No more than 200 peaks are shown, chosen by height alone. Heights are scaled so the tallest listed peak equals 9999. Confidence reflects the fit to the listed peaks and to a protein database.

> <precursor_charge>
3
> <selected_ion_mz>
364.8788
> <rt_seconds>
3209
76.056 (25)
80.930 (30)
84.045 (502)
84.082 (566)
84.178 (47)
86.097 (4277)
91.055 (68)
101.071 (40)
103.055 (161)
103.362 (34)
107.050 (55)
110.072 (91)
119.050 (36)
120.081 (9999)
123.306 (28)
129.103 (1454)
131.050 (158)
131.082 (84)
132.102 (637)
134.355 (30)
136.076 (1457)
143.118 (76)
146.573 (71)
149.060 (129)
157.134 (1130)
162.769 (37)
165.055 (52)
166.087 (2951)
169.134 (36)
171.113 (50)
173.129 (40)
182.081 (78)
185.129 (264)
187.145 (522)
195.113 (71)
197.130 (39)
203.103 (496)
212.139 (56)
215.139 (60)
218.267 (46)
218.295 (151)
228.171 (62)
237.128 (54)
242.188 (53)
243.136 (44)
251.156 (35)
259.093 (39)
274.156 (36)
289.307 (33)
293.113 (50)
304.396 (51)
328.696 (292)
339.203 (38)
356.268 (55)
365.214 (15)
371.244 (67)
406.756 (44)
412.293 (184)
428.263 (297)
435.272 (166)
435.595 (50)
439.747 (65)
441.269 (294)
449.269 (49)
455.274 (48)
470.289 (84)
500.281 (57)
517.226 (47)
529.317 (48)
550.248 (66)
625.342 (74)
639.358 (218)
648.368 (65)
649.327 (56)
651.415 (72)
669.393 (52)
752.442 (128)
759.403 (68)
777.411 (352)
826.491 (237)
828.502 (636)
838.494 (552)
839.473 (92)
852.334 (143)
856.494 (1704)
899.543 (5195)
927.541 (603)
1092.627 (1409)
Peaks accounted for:
  84.045 immonium E-H2O
  86.097 immonium L/I
  120.081 immonium F
  166.087 y1
  187.145 a2
  197.130 b2-H2O
  215.139 b2
  237.128 y2
  328.696 b5^2
  371.244 b3
  428.263 RISA internal
  439.747 y7^2
  455.274 b8-H2O^2
  500.281 b4
  639.358 b5-NH3
  752.442 b6-NH3
  828.502 a7
  838.494 b7-H2O
  839.473 b7-NH3
  856.494 b7
  899.543 a8
  927.541 b8
Call: TLRERISAF
How sure: probable
Alternative assignments: none
Modifications: none
Chemical formula: C48H81N15O14
Bonds covered: 6 of 8
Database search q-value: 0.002
Protein's organism: Homo sapiens
Precursor neutral mass: 1091.615 Da
Residues whose order the peaks leave open: T1-L2, I6-S7

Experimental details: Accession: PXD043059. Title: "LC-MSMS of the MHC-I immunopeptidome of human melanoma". Biological source: Homo sapiens. A protease was not used on the sample before the peptides were measured. The mass spectrometer was orbitrap.